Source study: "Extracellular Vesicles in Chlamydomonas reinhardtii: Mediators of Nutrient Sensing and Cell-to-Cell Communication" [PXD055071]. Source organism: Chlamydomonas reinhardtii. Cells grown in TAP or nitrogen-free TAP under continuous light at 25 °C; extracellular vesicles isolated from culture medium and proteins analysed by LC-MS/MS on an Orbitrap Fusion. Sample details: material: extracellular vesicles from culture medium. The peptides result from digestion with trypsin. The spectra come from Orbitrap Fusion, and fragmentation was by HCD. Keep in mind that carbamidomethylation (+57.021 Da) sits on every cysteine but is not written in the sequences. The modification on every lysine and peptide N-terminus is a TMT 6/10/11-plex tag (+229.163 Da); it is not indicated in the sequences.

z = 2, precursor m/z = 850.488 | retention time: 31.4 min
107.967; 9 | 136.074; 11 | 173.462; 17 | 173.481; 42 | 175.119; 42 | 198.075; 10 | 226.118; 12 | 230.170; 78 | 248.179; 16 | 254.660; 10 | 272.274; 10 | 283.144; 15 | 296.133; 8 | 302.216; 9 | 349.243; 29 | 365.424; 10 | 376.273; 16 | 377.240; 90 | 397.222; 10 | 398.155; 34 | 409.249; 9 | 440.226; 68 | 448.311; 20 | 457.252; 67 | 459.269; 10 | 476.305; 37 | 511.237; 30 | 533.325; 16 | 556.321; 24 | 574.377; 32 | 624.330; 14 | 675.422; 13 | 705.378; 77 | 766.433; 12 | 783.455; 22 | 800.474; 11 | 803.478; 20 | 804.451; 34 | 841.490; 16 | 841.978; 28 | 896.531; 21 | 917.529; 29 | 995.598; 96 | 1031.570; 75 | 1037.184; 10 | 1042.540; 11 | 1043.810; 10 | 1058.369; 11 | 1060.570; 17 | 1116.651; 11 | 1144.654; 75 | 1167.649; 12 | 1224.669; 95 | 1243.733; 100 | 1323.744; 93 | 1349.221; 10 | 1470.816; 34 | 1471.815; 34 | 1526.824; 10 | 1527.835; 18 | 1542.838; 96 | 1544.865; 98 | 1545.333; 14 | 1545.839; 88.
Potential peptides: {"FVGGDVLNIVPGQR": "secure, 99%"}
Theoretical neutral mass: 1698.9620 Da
Share of listed intensity explained: 59%
Precursor neutral mass: 1698.961 Da
Cleavage: one end was not made by the enzyme
Order taken from the database: G4-D5, P11-Q13
Ions assigned: 175.119 [y1+]; 457.252 [y4+]; 556.321 [y5+]; 783.455 [y7+]; 896.531 [y8+]; 995.598 [y9+]; 1167.649 [y11+]; 1224.669 [y12+]; 1323.744 [y13+]; 377.240 [b1+]; 476.305 [b2+]; 533.325 [b3+]; 705.378 [b5+]; 804.451 [b6+]; 917.529 [b7+]; 1031.570 [b8+]; 1144.654 [b9+]; 1243.733 [b10+]; 440.226 [y4-NH3+]; 349.243 [a1+]; 448.311 [a2+]; 841.490 [precursor-H2O++]; 841.978 [precursor-NH3++]; 230.170 [tag ion]